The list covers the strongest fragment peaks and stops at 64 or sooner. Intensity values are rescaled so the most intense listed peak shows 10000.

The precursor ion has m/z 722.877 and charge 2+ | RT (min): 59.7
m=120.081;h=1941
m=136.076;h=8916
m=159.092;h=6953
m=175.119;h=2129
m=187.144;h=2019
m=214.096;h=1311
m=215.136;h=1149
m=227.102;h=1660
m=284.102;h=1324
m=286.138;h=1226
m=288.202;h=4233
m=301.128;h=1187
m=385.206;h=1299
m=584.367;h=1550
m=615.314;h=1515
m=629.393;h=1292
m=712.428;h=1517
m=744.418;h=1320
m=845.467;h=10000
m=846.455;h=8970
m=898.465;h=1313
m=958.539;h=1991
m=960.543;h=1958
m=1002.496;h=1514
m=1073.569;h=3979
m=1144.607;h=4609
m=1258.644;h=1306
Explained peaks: y1 +R at 175.119, y5 at 629.393, y6 +D at 744.418, y7 +T at 845.467, y8 +I at 958.539, y9 +D at 1073.569, y10 +A at 1144.607, y11 +N at 1258.644, b2 +WN at 301.128, b2-NH3 at 284.102, int(IT-CO) at 187.144, int(IT) at 215.136, immonium W at 159.092
Plausible peptides:
#1 WNADITDVLLER (prob. 99%)
Modified residues: none
Formula: C64H101N17O21
Monoisotopic mass: 1443.7358 Da
Cleavages seen: 8 of 11
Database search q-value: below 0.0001
From protein: 6,7-dimethyl-8-ribityllumazine synthase (ribH, A0A9R0U867)
Protein's organism: Amycolatopsis mediterranei
Neutral mass: 1443.739 Da

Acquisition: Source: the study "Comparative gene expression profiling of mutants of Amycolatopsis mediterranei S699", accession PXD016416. Species sampled: Amycolatopsis mediterranei S699. Sample details: material: cells. Protein cleavage by trypsin. Data were collected on Q Exactive.